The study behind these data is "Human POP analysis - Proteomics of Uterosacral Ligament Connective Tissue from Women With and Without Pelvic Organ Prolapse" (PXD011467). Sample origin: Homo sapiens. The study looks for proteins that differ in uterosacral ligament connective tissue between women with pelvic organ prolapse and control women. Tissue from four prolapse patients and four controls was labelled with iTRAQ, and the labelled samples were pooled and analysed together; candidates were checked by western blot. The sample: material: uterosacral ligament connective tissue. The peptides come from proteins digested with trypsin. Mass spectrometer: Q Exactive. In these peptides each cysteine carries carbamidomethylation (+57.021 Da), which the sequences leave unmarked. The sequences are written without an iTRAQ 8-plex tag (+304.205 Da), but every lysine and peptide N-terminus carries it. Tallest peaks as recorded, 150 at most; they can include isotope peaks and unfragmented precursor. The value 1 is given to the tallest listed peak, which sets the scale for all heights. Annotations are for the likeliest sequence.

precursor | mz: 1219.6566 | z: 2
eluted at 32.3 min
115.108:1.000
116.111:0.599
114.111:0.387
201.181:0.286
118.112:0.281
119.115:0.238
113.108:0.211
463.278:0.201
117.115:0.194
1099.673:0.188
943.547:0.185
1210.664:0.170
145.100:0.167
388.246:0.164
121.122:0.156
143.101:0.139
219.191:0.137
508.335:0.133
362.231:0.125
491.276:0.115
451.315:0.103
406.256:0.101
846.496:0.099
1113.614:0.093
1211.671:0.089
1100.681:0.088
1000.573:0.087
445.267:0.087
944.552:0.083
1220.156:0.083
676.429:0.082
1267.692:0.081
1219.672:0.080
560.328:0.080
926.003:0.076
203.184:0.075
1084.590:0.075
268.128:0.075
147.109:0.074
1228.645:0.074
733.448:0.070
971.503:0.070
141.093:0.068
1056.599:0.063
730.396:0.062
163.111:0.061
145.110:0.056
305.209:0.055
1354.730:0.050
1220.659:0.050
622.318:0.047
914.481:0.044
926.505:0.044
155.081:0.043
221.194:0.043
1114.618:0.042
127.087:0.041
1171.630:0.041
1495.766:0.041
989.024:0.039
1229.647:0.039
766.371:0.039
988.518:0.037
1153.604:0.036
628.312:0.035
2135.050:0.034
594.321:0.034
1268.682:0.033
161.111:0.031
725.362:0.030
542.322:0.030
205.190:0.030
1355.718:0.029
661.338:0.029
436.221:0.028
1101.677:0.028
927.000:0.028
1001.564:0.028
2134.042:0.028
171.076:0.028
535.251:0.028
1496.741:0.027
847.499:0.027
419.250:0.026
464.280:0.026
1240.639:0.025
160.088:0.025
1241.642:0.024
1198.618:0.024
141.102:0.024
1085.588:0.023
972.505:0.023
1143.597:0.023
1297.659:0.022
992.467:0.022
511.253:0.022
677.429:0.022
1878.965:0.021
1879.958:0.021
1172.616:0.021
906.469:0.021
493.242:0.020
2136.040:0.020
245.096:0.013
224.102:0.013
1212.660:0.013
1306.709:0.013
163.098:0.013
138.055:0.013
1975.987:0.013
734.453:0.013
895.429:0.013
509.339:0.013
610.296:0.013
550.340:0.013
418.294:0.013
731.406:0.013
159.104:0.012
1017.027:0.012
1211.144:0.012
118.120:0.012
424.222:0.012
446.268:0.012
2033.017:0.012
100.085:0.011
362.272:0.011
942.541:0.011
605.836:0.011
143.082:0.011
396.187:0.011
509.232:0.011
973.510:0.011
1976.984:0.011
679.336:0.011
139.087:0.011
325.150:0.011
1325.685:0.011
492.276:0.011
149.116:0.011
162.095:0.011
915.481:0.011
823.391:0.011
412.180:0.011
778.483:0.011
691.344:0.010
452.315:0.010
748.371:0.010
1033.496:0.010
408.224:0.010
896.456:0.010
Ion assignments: 451.315 (y1+), 508.335 (y2+), 676.429 (y4+), 733.448 (y5+), 846.496 (y6+), 943.547 (y7+), 1000.573 (y8+), 1113.614 (y9+), 1210.664 (y10+), 605.836 (y10++), 1267.692 (y11+), 1354.730 (y12+), 1878.965 (y18+), 1975.987 (y19+), 988.518 (y19++), 2033.017 (y20+), 1017.027 (y20++), 406.256 (b1+), 463.278 (b2+), 560.328 (b3+), 730.396 (b5+), 914.481 (b7+), 971.503 (b8+), 1084.590 (b9+), 1171.630 (b10+), 1228.645 (b11+), 1325.685 (b12+), 1495.766 (b14+), 445.267 (b2-H2O+), 542.322 (b3-H2O+), 896.456 (b7-H2O+), 1153.604 (b10-H2O+), 1056.599 (a9+), 1211.144 (p-NH3++), 127.087 (int GP-CO), 143.082 (int P[Oxidation]G-CO), 155.081 (int GP), 171.076 (int P[Oxidation]G), 268.128 (int GPP[Oxidation]), 325.150 (int GPP[Oxidation]G), 396.187 (int P[Oxidation]GPAG), 412.180 (int P[Oxidation]GPSG), 509.232 (int PP[Oxidation]GPSG), 535.251 (int PP[Oxidation]GPP[Oxidation]G), 305.209 (cleaved tag), 113.108 (tag reporter), 114.111 (tag reporter), 115.108 (tag reporter), 116.111 (tag reporter), 117.115 (tag reporter), 118.112 (tag reporter), 118.120 (tag reporter), 119.115 (tag reporter), 121.122 (tag reporter), 446.268 (b2-H2O+ isotope), 452.315 (y1+ isotope), 464.280 (b2+ isotope), 509.339 (y2+ isotope), 677.429 (y4+ isotope), 731.406 (b5+ isotope), 734.453 (y5+ isotope), 847.499 (y6+ isotope), 915.481 (b7+ isotope), 944.552 (y7+ isotope), 972.505 (b8+ isotope), 973.510 (b8+ 2nd isotope), 989.024 (y19++ isotope), 1085.588 (b9+ isotope), 1114.618 (y9+ isotope), 1211.671 (y10+ isotope), 1229.647 (b11+ isotope), 1879.958 (y18+ isotope), 1976.984 (y19+ isotope)
Proposed peptide: TGPP[Oxidation]GPSGISGPP[Oxidation]GPP[Oxidation]GPAGK - moderate
Precursor neutral mass: 2437.299 Da